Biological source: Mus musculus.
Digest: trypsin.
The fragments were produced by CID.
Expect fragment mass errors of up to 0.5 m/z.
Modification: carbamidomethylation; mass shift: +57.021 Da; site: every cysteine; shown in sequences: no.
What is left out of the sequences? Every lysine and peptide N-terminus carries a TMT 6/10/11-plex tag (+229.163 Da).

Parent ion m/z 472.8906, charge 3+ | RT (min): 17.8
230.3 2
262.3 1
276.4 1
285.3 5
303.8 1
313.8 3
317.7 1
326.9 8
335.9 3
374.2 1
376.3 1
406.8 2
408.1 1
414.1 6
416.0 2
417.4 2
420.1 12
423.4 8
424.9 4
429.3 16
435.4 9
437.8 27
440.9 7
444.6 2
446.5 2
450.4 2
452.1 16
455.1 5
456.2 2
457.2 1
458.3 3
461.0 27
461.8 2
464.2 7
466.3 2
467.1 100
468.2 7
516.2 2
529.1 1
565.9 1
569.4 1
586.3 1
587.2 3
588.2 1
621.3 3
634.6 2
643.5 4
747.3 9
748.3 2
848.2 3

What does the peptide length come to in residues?
The peptide is 10 residues long.

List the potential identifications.
THTTCACSHL, probability 0.98

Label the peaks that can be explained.
y5	587.2
y6	747.3
y7	848.2
y7^2+	424.9
b4^2+	335.9
b9^2+	643.5
b9^3+	429.3
b4-18^2+	326.9
b9-18^3+	423.4
parent-18^3+	467.1
y5 iso1	588.2
y6 iso1	748.3

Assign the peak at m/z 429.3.
m/z 429.3 corresponds to b9^3+, i.e. the first 9 residues (THTTCACSH), charge 3+.

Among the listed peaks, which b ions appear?
b4 and b9.

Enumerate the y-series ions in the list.
y5, y6 and y7.

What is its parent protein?
Adhesion G protein-coupled receptor L1 (Adgrl1, Q80TR1), residues 823 to 832.